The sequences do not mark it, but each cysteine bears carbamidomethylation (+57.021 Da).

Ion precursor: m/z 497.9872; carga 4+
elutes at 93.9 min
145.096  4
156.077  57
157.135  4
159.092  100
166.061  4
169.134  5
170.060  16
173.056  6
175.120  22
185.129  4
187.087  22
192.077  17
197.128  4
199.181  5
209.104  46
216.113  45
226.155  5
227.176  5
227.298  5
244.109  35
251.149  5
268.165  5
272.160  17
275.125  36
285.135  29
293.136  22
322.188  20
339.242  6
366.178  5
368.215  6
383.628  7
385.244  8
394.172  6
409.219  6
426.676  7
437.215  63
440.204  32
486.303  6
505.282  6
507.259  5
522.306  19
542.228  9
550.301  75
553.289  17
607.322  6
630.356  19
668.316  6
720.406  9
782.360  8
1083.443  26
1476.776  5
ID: AHLDLLGWGDENDIFHH - near certain, 99%
Modifications: none | Formula: C90H125N25O27 | Error: +1.0 ppm | Share of listed intensity explained: 75% | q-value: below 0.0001 | Protein match: 3'-5' exonuclease (Pden_2609, A1B5A2) | Species: Paracoccus denitrificans | Precursor neutral mass: 1987.920 Da
Peak labels: [(156.077, "y1"), (159.092, "Imm-W"), (173.056, "int GD"), (199.181, "int LL-CO"), (209.104, "b2"), (216.113, "int GW-CO"), (227.176, "int LL"), (244.109, "int GW"), (251.149, "int HL"), (275.125, "y2-H2O"), (285.135, "int FH"), (293.136, "y2"), (322.188, "b3"), (366.178, "int HLD"), (409.219, "a4"), (437.215, "b4"), (440.204, "y3"), (522.306, "a5"), (542.228, "y9(2+)"), (550.301, "b5"), (553.289, "y4"), (668.316, "y5"), (720.406, "b7"), (782.360, "y6"), (1083.443, "y9")]

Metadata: The sample under study is from Paracoccus denitrificans PD1222. Sample details: strain: PD1222; material: cells; time: mid-exponential phase; extract: SDS lysate, tryptic peptides (SP3). Digest: trypsin. Mass spectrometer: Q Exactive.